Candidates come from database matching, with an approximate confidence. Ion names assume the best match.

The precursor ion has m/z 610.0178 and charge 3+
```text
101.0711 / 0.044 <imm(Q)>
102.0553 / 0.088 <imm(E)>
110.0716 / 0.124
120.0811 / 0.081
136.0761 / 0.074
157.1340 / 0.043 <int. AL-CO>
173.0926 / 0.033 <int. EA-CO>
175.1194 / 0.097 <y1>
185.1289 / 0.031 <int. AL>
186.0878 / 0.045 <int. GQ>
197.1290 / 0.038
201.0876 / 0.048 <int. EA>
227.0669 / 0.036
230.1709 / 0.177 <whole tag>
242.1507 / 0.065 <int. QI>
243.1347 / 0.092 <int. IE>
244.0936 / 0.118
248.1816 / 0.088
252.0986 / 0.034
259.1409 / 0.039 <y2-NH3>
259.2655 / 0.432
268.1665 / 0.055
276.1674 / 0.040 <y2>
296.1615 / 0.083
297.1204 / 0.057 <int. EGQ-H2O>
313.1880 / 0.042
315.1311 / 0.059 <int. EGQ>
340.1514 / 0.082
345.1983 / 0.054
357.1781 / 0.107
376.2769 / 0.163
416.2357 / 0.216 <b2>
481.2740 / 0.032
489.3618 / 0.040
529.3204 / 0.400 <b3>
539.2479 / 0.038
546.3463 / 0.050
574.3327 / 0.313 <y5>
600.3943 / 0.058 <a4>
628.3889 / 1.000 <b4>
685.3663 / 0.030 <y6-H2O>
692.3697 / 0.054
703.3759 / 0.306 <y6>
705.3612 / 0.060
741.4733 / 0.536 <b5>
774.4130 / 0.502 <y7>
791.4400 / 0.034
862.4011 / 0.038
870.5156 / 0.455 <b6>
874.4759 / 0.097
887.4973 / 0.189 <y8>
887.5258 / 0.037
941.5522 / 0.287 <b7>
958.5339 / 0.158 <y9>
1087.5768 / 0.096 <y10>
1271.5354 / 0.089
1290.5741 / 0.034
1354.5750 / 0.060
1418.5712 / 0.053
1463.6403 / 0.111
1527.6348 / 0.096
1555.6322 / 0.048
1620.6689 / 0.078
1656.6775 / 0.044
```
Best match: (+229.16)-ADIVIEALAEGQITR
Est. probability: 99%
Modifications: a TMT 6/10/11-plex tag on the N-terminus | Chemical formula: C77[13C]4H139N20[15N]O26 | Calculated monoisotopic mass: 1827.0305 Da | Error: +0.6 ppm | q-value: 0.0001 | Source protein: Putative lipoprotein YerB (yerB, O34968) | Residues: 71-85 | Protein's organism: Bacillus subtilis | Order not shown by the fragments: A1-D2, G11-I13

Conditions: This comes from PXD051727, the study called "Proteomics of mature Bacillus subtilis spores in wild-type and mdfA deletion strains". Organism(s): Bacillus subtilis PY79. Sample conditions: strain: PY79; material: mature spores; extract: high pH reversed-phase peptide fraction; fraction: 4. Protease used: trypsin. Instrument | Orbitrap Fusion.